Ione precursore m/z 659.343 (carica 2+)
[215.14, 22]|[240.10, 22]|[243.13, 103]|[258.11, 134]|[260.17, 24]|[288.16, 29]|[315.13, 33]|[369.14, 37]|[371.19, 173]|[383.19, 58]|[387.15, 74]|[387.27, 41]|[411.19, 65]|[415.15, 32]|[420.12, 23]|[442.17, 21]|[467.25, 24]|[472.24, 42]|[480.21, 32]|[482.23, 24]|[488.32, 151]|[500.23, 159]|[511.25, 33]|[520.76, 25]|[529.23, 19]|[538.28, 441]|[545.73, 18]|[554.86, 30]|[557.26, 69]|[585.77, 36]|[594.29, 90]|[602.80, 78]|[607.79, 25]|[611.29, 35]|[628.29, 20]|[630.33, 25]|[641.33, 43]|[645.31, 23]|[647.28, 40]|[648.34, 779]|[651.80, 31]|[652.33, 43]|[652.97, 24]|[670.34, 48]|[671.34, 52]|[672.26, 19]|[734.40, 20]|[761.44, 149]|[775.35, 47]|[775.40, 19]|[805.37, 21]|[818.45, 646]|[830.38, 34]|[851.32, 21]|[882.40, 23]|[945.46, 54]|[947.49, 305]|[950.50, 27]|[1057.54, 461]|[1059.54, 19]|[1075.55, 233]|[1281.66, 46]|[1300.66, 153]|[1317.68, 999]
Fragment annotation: {"215.14": "a2", "240.10": "int(EQ-H2O)", "243.13": "b2", "258.11": "int(EQ)", "369.14": "int(EQE-H2O)", "371.19": "b3", "387.15": "int(EQE)", "387.27": "y3", "472.24": "a4", "482.23": "b4-H2O", "488.32": "y4", "500.23": "b4", "538.28": "y9^2", "557.26": "b5", "594.29": "y10-NH3^2", "602.80": "y10^2", "630.33": "y5-H2O", "648.34": "y5", "652.33": "b6-H2O", "670.34": "b6", "761.44": "y6", "818.45": "y7", "830.38": "b7", "947.49": "y8", "1057.54": "y9-H2O", "1075.55": "y9", "1317.68": "prec"}
Best candidate: LEQEGIC[Carbamidomethyl]TVLR (confidence 50%) or LEQEGLC[Carbamidomethyl]TVLR (confidence 50%)
I/L variants: identical fragment masses.
Measured neutral mass: 1316.671 Da

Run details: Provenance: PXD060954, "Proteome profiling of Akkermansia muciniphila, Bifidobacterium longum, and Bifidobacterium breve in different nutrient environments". The biological material was derived from Akkermansia muciniphila ATCC BAA-835. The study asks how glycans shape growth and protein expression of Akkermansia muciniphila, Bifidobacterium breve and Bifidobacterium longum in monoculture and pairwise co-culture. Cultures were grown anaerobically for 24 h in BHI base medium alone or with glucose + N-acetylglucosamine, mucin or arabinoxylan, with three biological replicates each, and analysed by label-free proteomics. Sample details: strain: ATCC BAA-835; treatment: monoculture; medium: BHI base medium; material: cell pellet; time: 24 h. Proteins were proteolysed with trypsin. Instrument for these spectra: timsTOF Pro.